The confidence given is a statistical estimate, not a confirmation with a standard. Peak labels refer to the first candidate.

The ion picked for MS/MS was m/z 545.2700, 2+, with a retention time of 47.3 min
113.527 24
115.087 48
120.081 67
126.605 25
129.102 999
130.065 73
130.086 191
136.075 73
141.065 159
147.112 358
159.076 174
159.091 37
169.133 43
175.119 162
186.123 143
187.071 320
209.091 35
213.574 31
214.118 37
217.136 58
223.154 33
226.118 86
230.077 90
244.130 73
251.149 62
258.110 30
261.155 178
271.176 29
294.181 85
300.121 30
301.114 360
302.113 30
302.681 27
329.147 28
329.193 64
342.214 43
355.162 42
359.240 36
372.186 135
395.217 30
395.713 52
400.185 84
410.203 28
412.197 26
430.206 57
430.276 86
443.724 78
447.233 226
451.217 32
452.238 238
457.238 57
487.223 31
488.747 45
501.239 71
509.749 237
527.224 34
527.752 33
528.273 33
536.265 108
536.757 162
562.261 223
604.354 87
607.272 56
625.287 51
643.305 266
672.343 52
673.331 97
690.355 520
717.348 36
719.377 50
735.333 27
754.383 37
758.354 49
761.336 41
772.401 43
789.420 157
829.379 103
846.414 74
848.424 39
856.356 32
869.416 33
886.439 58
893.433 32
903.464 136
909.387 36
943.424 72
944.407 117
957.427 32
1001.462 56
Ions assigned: 129.102 -> y1-H2O+; 130.086 -> y1-NH3+; 147.112 -> y1+; 159.076 -> a2+; 159.091 -> W immonium; 186.123 -> internal NV-CO; 187.071 -> b2+; 214.118 -> internal NV; 230.077 -> internal DN; 244.130 -> y2-NH3+; 261.155 -> y2+; 301.114 -> b3+; 302.113 -> internal DW; 329.147 -> internal DNV; 342.214 -> internal NVK; 372.186 -> a4+; 395.217 -> y6++; 400.185 -> b4+; 430.206 -> y3-NH3+; 443.724 -> y7-NH3++; 447.233 -> y3+; 452.238 -> y7++; 457.238 -> internal DNVK; 501.239 -> y8-NH3++; 509.749 -> y8++; 528.273 -> b5+; 536.265 -> parent-H2O++; 536.757 -> parent-NH3++; 562.261 -> y4+; 625.287 -> b6-H2O+; 643.305 -> b6+; 672.343 -> y5-H2O+; 673.331 -> y5-NH3+; 690.355 -> y5+; 772.401 -> y6-NH3+; 789.420 -> y6+; 829.379 -> b7+; 886.439 -> y7-NH3+; 903.464 -> y7+; 943.424 -> b8+; 1001.462 -> y8-NH3+
Best candidate: ADNVKDWNK - confident
Calculated mass: 1088.5251 Da
Precursor error: +0.3 ppm
Intensity explained: 72%
Backbone bonds with an ion: 8 of 8
Order taken from the database: none

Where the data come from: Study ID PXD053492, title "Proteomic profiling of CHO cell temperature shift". Source species: Cricetulus griseus. Recorded for this sample: strain: CHO-K1 (monoclonal antibody producing); material: cells; medium: SFM-II; treatment: 37 °C (no shift). Cleaved with trypsin. Setup: Orbitrap Eclipse, HCD.